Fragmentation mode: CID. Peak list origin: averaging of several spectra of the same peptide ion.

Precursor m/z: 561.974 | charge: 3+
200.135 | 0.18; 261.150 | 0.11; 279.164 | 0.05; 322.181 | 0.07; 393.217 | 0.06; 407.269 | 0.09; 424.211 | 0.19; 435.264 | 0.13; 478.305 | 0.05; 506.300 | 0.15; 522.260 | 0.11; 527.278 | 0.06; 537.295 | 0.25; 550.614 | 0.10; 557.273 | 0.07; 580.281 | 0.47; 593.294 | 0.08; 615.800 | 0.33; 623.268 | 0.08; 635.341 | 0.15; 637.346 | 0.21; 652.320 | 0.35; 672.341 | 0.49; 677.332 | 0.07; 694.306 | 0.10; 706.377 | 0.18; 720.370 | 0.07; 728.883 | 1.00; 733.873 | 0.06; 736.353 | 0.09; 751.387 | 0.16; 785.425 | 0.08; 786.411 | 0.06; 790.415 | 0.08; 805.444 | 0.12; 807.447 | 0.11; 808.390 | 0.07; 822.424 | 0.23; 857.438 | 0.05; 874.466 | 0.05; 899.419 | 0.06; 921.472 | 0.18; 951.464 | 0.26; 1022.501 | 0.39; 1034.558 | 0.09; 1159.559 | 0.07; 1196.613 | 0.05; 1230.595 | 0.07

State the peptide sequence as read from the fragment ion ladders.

For precursor m/z 561.974 and charge 3+: neutral mass 1682.900 Da.

y series read C-terminus first; origin at water plus a proton (19.018):
y2 261.150: +242.132 = a gap, perhaps E + L/I, or K + N
y3 424.211: +163.061 = Y
y4 537.295: +113.084 = L/I
y5 652.320: +115.025 = D
y6 751.387: +99.067 = V
y7 822.424: +71.037 = A
y8 951.464: +129.040 = E
y9 1022.501: +71.037 = A
y10 1159.559: +137.058 = H
y11 1230.595: +71.036 = A
Taking the last y ion from MH+ leaves 453.31 = a gap, not read here

Together the steps give [gap 453.31]AHAEAVDLY[gap 242.132], with each open stretch written as its mass. L is written for L/I.

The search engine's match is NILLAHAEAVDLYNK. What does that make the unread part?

NILL weighs 453.295, for the gap of 453.31.
NK weighs 242.138, for the gap of 242.132.
Total: 1682.899 Da calculated, 1682.900 Da from the precursor.

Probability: 99%
Peak assignments:
728.88  y13(2+)
672.34  y12(2+)
580.28  y10(2+)
1022.50  y9
652.32  y5
615.80  y11(2+)
951.46  y8
537.30  y4
822.42  y7
424.21  y3
200.14  a2
751.39  y6
435.26  LLAH internal
261.15  y2
785.43  y14(2+)
322.18  LAH internal
1159.56  y10
1230.60  y11
720.37  y13-17(2+)
393.22  LAHA internal